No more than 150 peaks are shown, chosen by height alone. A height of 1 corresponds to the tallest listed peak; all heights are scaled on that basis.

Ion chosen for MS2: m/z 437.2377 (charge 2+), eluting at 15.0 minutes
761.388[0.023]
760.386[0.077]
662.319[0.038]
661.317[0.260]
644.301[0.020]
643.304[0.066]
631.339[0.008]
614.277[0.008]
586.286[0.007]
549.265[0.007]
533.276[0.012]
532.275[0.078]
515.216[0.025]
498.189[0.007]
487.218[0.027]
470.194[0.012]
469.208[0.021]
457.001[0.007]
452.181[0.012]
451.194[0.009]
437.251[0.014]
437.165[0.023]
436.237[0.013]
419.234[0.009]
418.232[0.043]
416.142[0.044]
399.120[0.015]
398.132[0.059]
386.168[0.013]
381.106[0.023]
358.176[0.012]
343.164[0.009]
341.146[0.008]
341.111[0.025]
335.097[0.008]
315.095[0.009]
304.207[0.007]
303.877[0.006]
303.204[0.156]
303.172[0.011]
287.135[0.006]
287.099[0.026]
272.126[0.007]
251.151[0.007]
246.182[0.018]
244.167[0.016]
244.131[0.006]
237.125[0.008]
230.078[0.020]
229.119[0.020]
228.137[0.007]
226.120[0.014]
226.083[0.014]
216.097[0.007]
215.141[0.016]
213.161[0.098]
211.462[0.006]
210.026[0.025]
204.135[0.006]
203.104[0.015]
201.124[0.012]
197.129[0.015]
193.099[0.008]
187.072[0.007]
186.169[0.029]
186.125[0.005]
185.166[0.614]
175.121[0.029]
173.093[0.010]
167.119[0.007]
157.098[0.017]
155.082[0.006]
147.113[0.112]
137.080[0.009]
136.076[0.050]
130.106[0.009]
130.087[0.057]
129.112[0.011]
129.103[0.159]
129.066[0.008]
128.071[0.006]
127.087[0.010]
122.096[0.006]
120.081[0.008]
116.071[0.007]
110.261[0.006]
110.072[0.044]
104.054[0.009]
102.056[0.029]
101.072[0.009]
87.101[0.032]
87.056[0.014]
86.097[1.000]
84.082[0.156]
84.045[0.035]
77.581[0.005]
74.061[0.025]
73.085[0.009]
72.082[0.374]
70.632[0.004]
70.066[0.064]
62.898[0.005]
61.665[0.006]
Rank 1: LVENDGVK, probability 99%
Mods: none
Chemical formula: C37H64N10O14
Mass error: +0.6 ppm
Cleavages seen: 7 of 7
Neutral mass: 872.461 Da
Peak assignments: 147.113 is y1, 246.182 is y2, 303.204 is y3, 418.232 is y4, 532.275 is y5, 661.317 is y6, 760.386 is y7, 213.161 is b2, 129.103 is y1-18, 130.087 is y1-17, 643.304 is y6-18, 185.166 is a2, 157.098 is GV internal, 201.124 is VE-28 internal, 229.119 is VE internal, 230.078 is ND internal, 272.126 is DGV internal, 287.099 is NDG internal, 343.164 is VEN internal, 386.168 is NDGV internal, 416.142 is ENDG internal, 72.082 is immonium V, 84.045 is immonium E-18, 84.082 is immonium K-17, 86.097 is immonium L/I, 87.056 is immonium N, 102.056 is immonium E, 73.085 is immonium V isotope, 87.101 is immonium L/I isotope, 130.106 is y1-18 isotope, 186.169 is a2 isotope, 304.207 is y3 isotope, 419.234 is y4 isotope, 533.276 is y5 isotope, 662.319 is y6 isotope, 761.388 is y7 isotope

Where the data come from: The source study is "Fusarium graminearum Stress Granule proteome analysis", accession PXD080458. Sample from Fusarium graminearum. Experimental condition: extract: stress granule-enriched fraction. Peptides were produced with trypsin as the protease. MS used: Q Exactive.